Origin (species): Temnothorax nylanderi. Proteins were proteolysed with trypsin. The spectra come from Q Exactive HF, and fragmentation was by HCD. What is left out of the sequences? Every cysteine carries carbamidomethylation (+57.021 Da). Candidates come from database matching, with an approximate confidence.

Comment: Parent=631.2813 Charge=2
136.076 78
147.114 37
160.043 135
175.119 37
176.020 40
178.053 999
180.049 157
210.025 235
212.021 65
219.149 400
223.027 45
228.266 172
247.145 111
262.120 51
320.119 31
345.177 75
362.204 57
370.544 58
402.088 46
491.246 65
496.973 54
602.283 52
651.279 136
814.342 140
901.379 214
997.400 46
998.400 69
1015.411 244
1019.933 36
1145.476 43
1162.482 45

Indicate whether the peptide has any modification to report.
No reportable modification.

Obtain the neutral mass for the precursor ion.
1260.548 Da, where the mass equals 2 times (m/z − 1.00728).

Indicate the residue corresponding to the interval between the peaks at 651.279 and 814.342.
The match is tyrosine (Y): gap 163.063, residue mass 163.063.

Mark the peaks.
y1 +K (147.114), y3 +QS (362.204), y4 +E (491.246), y5 +C (651.279), y6 +Y (814.342), y7 +S (901.379), y8 +N (1015.411), y9 +F (1162.482), b2 +VF (247.145), y3-NH3 (345.177), y8-H2O (997.400), y8-NH3 (998.400), y9-NH3 (1145.476), a2 (219.149), int(FN) (262.120), immonium Y (136.076)

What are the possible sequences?
1. VFNSYCEQSK [99%]

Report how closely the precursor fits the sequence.
The deviation from the calculated m/z of 631.2795 is +2.8 ppm.

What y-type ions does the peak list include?
y1, y3, y4, y5, y6, y7, y8 and y9.

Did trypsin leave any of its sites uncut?
There are none.

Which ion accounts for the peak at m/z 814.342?
It is y6 at m/z 814.342: the last 6 residues (YCEQSK), charge 1+.